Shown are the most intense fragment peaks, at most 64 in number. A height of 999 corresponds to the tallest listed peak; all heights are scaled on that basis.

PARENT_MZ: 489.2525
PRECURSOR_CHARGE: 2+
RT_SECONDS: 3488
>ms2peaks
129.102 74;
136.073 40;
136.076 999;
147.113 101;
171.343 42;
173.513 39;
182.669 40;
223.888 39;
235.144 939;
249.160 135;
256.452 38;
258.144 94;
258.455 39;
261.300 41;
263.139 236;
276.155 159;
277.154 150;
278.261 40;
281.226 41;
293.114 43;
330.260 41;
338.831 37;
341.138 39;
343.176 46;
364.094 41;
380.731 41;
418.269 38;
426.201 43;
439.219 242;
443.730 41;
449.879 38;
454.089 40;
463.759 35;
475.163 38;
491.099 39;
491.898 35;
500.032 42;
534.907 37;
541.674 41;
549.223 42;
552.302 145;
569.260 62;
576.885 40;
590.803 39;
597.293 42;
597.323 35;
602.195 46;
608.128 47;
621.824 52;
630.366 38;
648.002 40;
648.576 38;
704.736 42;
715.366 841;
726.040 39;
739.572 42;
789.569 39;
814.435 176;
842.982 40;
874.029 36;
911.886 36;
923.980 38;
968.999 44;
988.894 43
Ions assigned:
129.102 y1-H2O
136.076 Y immonium
147.113 y1
235.144 a2
249.160 YL-CO internal
258.144 y2-H2O
263.139 b2
276.155 y2
277.154 YL internal
293.114 YE internal
426.201 b3
439.219 y3
552.302 y4
569.260 YLYE internal
715.366 y5
814.435 y6
Candidate: YVYLYEK
Probability: 0.99
Other possibilities: none
Modified residues: none
Formula: C49H68N8O13
Calculated monoisotopic mass: 976.4906 Da
Mass error: -0.1 ppm
Matched intensity: 70%
Bond coverage: 6 of 6
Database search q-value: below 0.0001
Protein's organism: Chlamydomonas reinhardtii

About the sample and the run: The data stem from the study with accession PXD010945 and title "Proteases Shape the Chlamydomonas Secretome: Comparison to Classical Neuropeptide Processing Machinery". Species: Chlamydomonas reinhardtii. The sample: material: soluble secretome of mating gametes; extract: SDS-PAGE gel slice, tryptic digest. Proteins were subjected to digestion with trypsin. Spectra were acquired on Orbitrap Fusion.